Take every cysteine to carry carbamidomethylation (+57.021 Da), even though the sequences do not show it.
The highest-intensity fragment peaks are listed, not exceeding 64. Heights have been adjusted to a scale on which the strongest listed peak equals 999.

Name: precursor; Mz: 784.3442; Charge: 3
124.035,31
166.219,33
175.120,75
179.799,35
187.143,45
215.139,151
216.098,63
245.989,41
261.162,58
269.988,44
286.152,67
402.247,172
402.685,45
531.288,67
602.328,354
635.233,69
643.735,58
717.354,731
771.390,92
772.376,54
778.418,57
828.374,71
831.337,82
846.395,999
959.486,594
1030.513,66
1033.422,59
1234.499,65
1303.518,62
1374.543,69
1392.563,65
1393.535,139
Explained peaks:
- 175.120: y1 +R
- 402.247: y3 +VQ
- 531.288: y4 +E
- 602.328: y5 +A
- 717.354: y6 +D
- 846.395: y7 +E
- 959.486: y8 +L
- 1030.513: y9 +A
- 216.098: b2 +TN
- 831.337: b6
- 1234.499: b10
- 1392.563: b12 +SA
- 286.152: y2-NH3
- 828.374: y7-H2O
- 1303.518: b11-H2O
- 1374.543: b12-H2O
Putative peptide: TNEYHWNSSDSALEDAEVQR
Estimated probability: 0.99
Next best: none in contention
Mods: none
Theoretical neutral mass: 2350.0098 Da
Mass error: +0.4 ppm
Share of listed intensity explained: 78%
Cleavages seen: 11 of 19
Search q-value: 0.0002
Stretches of unproven order: T1-N2, E3-W6, N7-D10, V18-Q19

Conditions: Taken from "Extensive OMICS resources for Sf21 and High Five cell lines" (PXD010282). Species in the dataset: Spodoptera frugiperda and Trichoplusia ni. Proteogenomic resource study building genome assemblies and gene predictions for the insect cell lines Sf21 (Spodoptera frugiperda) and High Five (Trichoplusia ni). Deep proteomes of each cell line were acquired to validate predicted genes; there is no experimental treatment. Sample details: strain: High Five; material: cells; extract: tryptic peptides, high pH reversed-phase prefractionated; method: MaxQuant Andromeda peak list, HCD FTMS. For digestion, trypsin was used. The peak lists were processed by MaxQuant, which moves fragments of known charge to their 1+ m/z.